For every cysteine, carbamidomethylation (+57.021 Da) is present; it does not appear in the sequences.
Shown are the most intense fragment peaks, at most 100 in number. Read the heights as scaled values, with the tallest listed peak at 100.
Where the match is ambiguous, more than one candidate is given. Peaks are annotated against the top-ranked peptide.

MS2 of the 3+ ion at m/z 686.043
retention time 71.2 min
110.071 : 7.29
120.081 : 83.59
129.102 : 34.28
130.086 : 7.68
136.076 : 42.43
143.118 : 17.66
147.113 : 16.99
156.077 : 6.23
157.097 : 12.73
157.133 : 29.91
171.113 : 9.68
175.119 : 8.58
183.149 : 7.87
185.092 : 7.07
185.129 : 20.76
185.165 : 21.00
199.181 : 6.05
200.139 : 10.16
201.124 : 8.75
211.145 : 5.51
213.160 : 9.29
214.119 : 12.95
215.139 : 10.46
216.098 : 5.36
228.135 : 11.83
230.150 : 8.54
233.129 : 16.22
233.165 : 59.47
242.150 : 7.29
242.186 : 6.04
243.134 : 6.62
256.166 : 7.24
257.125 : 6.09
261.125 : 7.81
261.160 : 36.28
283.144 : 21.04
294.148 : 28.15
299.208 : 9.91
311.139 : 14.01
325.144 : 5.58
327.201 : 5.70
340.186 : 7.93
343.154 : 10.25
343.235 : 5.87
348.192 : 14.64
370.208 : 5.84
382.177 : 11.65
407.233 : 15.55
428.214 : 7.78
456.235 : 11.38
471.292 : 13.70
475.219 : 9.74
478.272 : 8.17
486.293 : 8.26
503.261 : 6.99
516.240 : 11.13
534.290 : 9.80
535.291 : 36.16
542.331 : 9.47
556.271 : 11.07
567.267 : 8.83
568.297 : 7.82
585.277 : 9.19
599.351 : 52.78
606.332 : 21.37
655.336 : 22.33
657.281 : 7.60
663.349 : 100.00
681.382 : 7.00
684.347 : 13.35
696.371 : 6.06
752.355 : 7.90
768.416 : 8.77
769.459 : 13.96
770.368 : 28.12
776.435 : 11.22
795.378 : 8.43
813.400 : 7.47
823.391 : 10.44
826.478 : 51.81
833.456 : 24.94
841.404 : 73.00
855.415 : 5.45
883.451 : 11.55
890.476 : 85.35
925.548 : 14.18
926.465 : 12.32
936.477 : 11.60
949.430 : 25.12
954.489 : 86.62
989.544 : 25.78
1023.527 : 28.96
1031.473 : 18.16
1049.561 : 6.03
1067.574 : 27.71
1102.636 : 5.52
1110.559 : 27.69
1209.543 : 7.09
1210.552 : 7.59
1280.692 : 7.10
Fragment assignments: 147.11 (y1 +K) | 294.15 (y2 +M(+15.99)) | 407.23 (y3 +L) | 478.27 (y4 +A) | 535.29 (y5 +G) | 606.33 (y6 +A) | 663.35 (y7 +G) | 776.44 (y8 +I) | 833.46 (y9 +G) | 890.48 (y10 +G) | 989.54 (y11 +V) | 1102.64 (y12 +L) | 185.13 (b2 +AL) | 242.15 (b3 +G) | 428.21 (b5 +GE) | 556.27 (b6 +Q) | 655.34 (b7 +V) | 770.37 (b8 +D) | 841.40 (b9 +A) | 954.49 (b10 +I) | 1067.57 (b11 +L) | 1280.69 (b14 +VGG) | 129.10 (y1-H2O) | 130.09 (y1-NH3) | 230.15 (y2-CH4SO) | 343.24 (y3-CH4SO) | 471.29 (y5-CH4SO) | 542.33 (y6-CH4SO) | 599.35 (y7-CH4SO) | 769.46 (y9-CH4SO) | 826.48 (y10-CH4SO) | 925.55 (y11-CH4SO) | 752.36 (b8-H2O) | 823.39 (b9-H2O) | 936.48 (b10-H2O) | 1049.56 (b11-H2O) | 157.13 (a2) | 143.12 (internal LG-CO) | 157.10 (internal VG) | 171.11 (internal LG) | 185.17 (internal LV-CO) | 200.14 (internal QV-CO) | 213.16 (internal LV) | 214.12 (internal VGG) | 228.14 (internal QV) | 257.13 (internal GAGA) | 261.13 (internal LM(+15.99)) | 327.20 (internal LVGG)
Leading candidate: ALGGEQVDAILVGGIGAGALM(+15.99)K
Est. probability: 99%
Close rivals: nothing close
Share of listed intensity explained: 60%
Precursor neutral mass: 2055.107 Da

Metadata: organism=Dehalobacter restrictus. Digestion protease: trypsin. The peptide ions were fragmented by HCD; the mass spectrometer was Orbitrap Exploris 480.